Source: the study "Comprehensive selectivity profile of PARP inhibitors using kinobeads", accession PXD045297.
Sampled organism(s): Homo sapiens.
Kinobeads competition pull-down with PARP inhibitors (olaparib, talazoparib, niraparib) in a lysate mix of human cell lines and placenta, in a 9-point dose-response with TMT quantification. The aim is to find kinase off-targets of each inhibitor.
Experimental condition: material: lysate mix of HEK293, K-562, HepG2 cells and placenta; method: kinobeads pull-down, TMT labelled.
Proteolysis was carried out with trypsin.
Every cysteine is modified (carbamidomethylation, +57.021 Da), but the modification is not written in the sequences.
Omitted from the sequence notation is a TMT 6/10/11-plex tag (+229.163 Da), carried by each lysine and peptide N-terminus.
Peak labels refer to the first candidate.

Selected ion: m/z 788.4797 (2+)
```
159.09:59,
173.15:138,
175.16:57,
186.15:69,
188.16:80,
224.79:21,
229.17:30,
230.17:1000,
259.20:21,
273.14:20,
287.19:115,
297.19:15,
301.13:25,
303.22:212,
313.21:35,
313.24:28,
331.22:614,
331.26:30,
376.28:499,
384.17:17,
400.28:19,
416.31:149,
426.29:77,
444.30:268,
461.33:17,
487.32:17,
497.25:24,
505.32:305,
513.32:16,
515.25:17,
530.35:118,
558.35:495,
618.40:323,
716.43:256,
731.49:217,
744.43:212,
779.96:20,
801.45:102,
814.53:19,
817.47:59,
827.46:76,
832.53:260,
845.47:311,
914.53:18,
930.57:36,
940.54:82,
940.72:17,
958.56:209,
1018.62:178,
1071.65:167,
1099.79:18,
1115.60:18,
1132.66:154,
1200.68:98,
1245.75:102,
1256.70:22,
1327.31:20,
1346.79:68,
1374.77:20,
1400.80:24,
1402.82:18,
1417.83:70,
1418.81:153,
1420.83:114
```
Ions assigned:
* 376.28 = y1 +K
* 505.32 = y2 +E
* 618.40 = y3 +L
* 731.49 = y4 +L
* 832.53 = y5 +T
* 1018.62 = y6 +W
* 1132.66 = y7 +N
* 1245.75 = y8 +I
* 331.22 = b1 +T
* 444.30 = b2 +I
* 558.35 = b3 +N
* 744.43 = b4 +W
* 845.47 = b5 +T
* 958.56 = b6 +L
* 1071.65 = b7 +L
* 1200.68 = b8 +E
* 814.53 = y5-H2O
* 426.29 = b2-H2O
* 827.46 = b5-H2O
* 940.54 = b6-H2O
* 303.22 = a1
* 416.31 = a2
* 530.35 = a3
* 716.43 = a4
* 930.57 = a6
* 779.96 = precursor-NH3^2
* 273.14 = internal-NW-CO
* 301.13 = internal-NW
* 159.09 = imm(W)
* 230.17 = intact tag
First choice: TINWTLLEK
P(correct): 99%
Lower-ranked matches: none close
Modifications: only the fixed ones; Theoretical neutral mass: 1574.9438 Da; Error: +0.7 ppm; Bonds covered: 8 of 8; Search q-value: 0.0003; Protein: Protein kinase C delta type (PRKCD, Q05655); Position in protein: 605-613; Protein's organism: Homo sapiens; Neutral mass: 1574.945 Da; Residues the ladder does not order: none